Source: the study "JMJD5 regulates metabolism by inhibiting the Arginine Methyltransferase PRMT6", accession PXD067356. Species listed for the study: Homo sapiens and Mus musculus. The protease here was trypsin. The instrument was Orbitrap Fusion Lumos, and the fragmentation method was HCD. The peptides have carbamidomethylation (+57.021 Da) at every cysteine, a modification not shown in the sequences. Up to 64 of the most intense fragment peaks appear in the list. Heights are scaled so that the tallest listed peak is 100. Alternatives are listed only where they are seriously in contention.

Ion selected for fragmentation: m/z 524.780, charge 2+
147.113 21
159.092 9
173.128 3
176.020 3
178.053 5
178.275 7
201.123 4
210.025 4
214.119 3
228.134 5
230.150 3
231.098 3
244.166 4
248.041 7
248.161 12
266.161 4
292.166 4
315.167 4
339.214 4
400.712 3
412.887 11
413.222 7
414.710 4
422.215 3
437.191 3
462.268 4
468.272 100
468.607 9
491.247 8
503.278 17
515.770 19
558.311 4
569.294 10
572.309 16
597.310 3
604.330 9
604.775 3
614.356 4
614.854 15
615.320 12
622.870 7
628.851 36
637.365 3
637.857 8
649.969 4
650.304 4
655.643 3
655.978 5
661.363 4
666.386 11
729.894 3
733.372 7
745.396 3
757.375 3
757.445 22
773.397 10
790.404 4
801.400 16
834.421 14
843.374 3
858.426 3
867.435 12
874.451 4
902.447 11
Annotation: none made
Sequence: unassigned